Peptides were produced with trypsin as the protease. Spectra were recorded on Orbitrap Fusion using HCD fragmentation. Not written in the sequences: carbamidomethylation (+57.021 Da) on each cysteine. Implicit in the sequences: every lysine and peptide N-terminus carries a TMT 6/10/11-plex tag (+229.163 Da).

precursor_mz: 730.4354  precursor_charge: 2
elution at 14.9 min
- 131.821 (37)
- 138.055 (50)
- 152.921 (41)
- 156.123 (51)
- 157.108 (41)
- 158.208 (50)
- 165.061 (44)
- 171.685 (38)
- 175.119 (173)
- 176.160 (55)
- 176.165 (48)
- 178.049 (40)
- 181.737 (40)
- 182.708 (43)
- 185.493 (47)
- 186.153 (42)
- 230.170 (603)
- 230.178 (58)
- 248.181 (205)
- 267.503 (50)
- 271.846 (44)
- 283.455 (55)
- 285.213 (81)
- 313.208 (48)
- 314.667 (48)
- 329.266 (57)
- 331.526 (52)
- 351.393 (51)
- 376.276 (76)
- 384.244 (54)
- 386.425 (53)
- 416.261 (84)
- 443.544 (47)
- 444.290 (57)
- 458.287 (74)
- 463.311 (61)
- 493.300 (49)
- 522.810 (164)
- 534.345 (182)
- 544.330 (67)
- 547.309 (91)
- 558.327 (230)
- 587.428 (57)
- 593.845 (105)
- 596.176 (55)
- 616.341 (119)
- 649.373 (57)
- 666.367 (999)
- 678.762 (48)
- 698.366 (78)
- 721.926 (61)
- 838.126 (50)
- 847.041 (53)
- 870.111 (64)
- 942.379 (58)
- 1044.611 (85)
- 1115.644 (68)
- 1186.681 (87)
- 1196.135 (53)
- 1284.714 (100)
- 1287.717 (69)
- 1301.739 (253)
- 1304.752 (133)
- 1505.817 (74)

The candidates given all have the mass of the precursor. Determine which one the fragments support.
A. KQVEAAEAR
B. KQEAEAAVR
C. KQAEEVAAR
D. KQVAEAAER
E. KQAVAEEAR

It's B: KQEAEAAVR. b and y ions matched in the spectrum: 2 for A, 11 for B, 6 for C, 2 for D and 2 for E.

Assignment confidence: very strong
Assignments: 157.108: y1-H2O | 175.119: y1 | 230.170: cleaved tag | 416.261: y4 | 458.287: b4^2 | 522.810: b5^2 | 558.327: b6^2 | 587.428: b1 | 593.845: b7^2 | 616.341: y6 | 721.926: parent-NH3^2 | 1044.611: b5 | 1115.644: b6 | 1186.681: b7